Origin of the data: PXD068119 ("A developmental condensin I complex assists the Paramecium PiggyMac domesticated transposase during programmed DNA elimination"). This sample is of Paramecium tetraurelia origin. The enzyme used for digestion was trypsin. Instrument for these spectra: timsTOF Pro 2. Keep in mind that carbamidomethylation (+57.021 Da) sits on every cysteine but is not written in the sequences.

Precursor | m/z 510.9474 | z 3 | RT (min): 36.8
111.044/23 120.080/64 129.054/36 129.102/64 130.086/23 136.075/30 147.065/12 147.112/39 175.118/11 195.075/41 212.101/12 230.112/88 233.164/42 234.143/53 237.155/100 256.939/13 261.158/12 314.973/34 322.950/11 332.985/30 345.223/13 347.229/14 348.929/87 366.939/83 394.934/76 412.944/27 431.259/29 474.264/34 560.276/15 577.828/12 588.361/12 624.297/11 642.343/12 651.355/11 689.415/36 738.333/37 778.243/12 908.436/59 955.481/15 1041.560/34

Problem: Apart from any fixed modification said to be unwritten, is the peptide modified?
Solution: No modifications to list.

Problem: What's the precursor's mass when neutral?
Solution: Mass (neutral) 1529.820 Da, computed as (m/z − 1.00728) × 3.

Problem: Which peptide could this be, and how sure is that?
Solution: TQFLTNHTQLISK - 0.99

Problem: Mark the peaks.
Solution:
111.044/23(none) 120.080/64(immonium F) 129.054/36(none) 129.102/64(y1-H2O) 130.086/23(y1-NH3) 136.075/30(none) 147.065/12(none) 147.112/39(y1) 175.118/11(none) 195.075/41(none) 212.101/12(b2-H2O) 230.112/88(b2) 233.164/42(none) 234.143/53(y2) 237.155/100(none) 256.939/13(none) 261.158/12(none) 314.973/34(none) 322.950/11(none) 332.985/30(none) 345.223/13(none) 347.229/14(y3) 348.929/87(none) 366.939/83(none) 394.934/76(none) 412.944/27(none) 431.259/29(none) 474.264/34(none) 560.276/15(none) 577.828/12(y10 2+) 588.361/12(y5) 624.297/11(none) 642.343/12(none) 651.355/11(y11 2+) 689.415/36(y6) 738.333/37(none) 778.243/12(none) 908.436/59(none) 955.481/15(none) 1041.560/34(y9)

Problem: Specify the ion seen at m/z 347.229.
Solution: The ion observed at m/z 347.229 is y3. It represents the last 3 residues (ISK), charge 1+.

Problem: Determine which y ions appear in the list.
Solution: y1, y2, y3, y5, y6, y9, y10 and y11.

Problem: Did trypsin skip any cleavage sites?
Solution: No missed cleavages.

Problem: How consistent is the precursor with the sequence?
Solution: Error in ppm: +0.1 (calculated m/z 510.9473).